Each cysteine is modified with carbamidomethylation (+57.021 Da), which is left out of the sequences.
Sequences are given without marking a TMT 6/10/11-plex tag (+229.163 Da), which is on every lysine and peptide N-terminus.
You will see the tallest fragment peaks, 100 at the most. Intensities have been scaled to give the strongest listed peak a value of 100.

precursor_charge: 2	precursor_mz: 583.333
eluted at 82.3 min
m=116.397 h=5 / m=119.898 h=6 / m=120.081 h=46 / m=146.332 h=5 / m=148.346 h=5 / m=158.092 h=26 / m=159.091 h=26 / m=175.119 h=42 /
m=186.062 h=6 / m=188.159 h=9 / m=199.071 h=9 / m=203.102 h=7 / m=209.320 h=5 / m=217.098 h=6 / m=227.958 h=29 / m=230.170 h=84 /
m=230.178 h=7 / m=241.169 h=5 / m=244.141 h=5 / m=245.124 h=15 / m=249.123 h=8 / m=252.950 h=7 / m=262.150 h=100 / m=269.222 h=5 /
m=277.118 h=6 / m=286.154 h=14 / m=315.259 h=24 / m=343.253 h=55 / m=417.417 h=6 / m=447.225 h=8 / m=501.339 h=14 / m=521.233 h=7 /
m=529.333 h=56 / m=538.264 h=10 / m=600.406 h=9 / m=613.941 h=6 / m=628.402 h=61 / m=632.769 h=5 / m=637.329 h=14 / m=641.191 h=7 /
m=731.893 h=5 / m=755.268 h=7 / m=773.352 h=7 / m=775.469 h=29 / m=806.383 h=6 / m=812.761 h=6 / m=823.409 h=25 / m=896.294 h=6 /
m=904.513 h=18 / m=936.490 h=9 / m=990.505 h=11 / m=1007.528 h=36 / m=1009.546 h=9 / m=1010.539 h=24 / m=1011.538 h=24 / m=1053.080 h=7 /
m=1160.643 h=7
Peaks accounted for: y1 +R 175.119, y2 +S 262.150, y4 +FE 538.264, y5 +V 637.329, y6 +W 823.409, b1 +L 343.253, b2 +W 529.333, b3 +V 628.402, b4 +F 775.469, b5 +E 904.513, y1-17 158.092, y2-18 244.141, y2-17 245.124, y4-17 521.233, y6-17 806.383, a1 315.259, a2 501.339, a3 600.406, internal FE-28 249.123, internal FE 277.118, internal WV 286.154, F immonium 120.081, W immonium 159.091, whole tag 230.170
Possible identities:
1. LWVFESR, probability 99%
PTMs: only the fixed ones; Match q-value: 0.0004; Order not shown by the fragments: none

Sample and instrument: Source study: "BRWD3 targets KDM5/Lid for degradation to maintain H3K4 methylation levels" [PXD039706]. The sample was taken from Drosophila melanogaster. Recorded for this sample: material: embryos; time: 18-24 h after egg laying; extract: anti-HA immunoprecipitation; mixed conditions: BRWD3-HA IP and Oregon-R control IP, 3 replicates each. The peptides result from digestion with trypsin. Instrument: Orbitrap Fusion; fragmentation: HCD.